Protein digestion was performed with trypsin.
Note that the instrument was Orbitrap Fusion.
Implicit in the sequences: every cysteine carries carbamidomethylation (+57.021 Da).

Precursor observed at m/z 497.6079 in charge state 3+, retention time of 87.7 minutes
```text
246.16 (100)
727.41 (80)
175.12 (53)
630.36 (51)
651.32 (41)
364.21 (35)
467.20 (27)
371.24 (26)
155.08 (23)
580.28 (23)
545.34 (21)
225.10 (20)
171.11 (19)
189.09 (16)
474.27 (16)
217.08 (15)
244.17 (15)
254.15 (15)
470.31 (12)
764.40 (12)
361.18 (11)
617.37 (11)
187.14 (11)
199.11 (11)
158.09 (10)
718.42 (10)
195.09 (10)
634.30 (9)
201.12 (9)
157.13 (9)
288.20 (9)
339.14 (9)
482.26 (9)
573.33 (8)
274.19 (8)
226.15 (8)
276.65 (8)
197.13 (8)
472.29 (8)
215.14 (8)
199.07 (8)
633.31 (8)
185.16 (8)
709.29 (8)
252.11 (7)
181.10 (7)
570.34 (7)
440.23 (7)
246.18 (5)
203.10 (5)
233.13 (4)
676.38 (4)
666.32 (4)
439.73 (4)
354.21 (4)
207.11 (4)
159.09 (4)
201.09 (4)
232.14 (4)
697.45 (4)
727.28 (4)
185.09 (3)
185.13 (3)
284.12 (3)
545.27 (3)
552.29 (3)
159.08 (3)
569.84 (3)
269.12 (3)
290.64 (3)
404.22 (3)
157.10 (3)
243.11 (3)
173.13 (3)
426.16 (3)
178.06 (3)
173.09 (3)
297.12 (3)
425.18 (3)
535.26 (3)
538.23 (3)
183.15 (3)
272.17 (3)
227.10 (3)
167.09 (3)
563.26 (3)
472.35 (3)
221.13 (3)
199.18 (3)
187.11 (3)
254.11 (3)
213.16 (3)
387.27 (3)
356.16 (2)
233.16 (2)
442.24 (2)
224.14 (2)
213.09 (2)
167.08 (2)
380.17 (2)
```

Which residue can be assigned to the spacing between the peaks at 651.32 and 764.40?
The gap comes to 113.08. The residue that fits is leucine or isoleucine (L/I), residue mass 113.08.

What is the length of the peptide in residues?
14 residues.

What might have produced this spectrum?
SHNQLALPGVLDAR
P(correct): 99%

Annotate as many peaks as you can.
155.08 = internal PG, 157.10 = internal GV, 157.13 = internal LA-CO, 158.09 = y1-NH3, 175.12 = y1, 181.10 = y3^2, 185.13 = internal LA, 185.16 = internal VL-CO, 213.16 = internal VL, 225.10 = b2, 243.11 = internal NQ, 246.16 = y2, 252.11 = internal HN, 254.15 = internal PGV, 290.64 = b5^2, 339.14 = b3, 361.18 = y3, 364.21 = y7^2, 380.17 = internal HNQ, 467.20 = b4, 474.27 = y4, 482.26 = internal PGVLD, 552.29 = a5, 563.26 = b5-NH3, 573.33 = y5, 580.28 = b5, 630.36 = y6, 633.31 = b6-H2O, 634.30 = b6-NH3, 651.32 = b6, 727.41 = y7, 764.40 = b7

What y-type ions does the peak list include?
y1, y2, y3, y4, y5, y6 and y7.

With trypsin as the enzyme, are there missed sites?
It has none.